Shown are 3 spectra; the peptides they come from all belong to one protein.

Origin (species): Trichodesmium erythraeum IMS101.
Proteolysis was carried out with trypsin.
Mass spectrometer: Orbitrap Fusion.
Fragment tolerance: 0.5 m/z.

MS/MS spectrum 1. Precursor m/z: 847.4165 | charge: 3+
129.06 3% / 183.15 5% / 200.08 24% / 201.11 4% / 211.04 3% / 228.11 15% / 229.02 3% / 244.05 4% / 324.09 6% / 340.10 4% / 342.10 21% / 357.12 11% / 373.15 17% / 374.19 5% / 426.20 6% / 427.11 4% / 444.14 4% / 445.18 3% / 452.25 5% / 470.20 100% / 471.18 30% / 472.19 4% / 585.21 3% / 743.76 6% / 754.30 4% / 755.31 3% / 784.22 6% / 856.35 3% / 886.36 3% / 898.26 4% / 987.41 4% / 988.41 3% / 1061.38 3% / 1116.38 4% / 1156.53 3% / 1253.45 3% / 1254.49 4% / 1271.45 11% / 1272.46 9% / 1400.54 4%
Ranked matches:
1. NLESIDKPIYNHETGMIDPPEK (0.99)
Fragment assignments: y4 = 470.20 | y4 M+1 = 471.18 | a2 = 200.08 | y3 = 373.15 | b2 = 228.11 | b3 = 357.12 | b4-H2O = 426.20 | y4-H2O = 452.25 | y3 M+1 = 374.19 | y9 = 987.41 | b4 = 444.14 | b3-NH3 = 340.10 | y10 = 1116.38 | y5 = 585.21 | b15^2+ = 856.35 | y9 M+1 = 988.41 | b2-NH3 = 211.04 | y11 = 1253.45 | b10-NH3 = 1156.53 | y1-H2O = 129.06 | y8 = 886.36

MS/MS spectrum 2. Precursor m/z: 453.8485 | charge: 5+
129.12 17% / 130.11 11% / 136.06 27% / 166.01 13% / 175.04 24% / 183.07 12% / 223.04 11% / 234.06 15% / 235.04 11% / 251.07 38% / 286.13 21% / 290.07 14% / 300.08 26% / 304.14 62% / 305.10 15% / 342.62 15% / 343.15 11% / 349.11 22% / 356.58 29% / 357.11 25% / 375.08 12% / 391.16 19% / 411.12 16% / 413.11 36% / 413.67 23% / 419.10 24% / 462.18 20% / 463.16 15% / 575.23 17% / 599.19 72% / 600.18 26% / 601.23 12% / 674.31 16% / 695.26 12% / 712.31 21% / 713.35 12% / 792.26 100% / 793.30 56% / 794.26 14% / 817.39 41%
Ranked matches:
1. IHPNHIIVIEGLHPLYDER (0.99)
Fragment assignments: y6 = 792.26 | b5 = 599.19 | y2 = 304.14 | y6 M+1 = 793.30 | b2 = 251.07 | b7^2+ = 413.11 | b6^2+ = 356.58 | imm(Y) = 136.06 | b5 M+1 = 600.18 | b5^2+ = 300.08 | y3 = 419.10 | y1 = 175.04 | b6 = 712.31 | y2-H2O = 286.13 | b4 = 462.18 | y5 = 695.26 | b6 M+1 = 713.35 | a2 = 223.04

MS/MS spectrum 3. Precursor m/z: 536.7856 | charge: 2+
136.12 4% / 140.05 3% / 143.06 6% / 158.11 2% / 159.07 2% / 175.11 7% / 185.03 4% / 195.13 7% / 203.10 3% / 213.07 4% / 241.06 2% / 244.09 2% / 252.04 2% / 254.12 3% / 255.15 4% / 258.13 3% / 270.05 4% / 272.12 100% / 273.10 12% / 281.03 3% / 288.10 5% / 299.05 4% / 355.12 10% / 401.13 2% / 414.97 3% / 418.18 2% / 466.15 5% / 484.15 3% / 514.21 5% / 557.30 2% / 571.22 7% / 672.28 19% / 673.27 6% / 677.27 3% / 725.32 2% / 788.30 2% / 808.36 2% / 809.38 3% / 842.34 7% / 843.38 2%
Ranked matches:
1. ETGITALDPR (0.99)
Fragment assignments: y2 = 272.12 | y6 = 672.28 | y1 = 175.11 | y5 = 571.22 | y8 = 842.34 | y6 M+1 = 673.27 | b3 = 288.10 | b3-H2O = 270.05 | b2-H2O = 213.07 | y2-NH3 = 255.15 | a2 = 203.10 | b5-H2O = 484.15 | y2-H2O = 254.12 | y8 M+1 = 843.38 | y1-NH3 = 158.11 | b4 = 401.13

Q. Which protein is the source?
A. phosphoribulokinase (Tery_3654, Q10YF7).

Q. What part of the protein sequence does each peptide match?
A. ETGITALDPR (54-63), NLESIDKPIYNHETGMIDPPEK (79-100), IHPNHIIVIEGLHPLYDER (101-119).

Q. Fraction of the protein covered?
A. 15% (51 of 336 residues).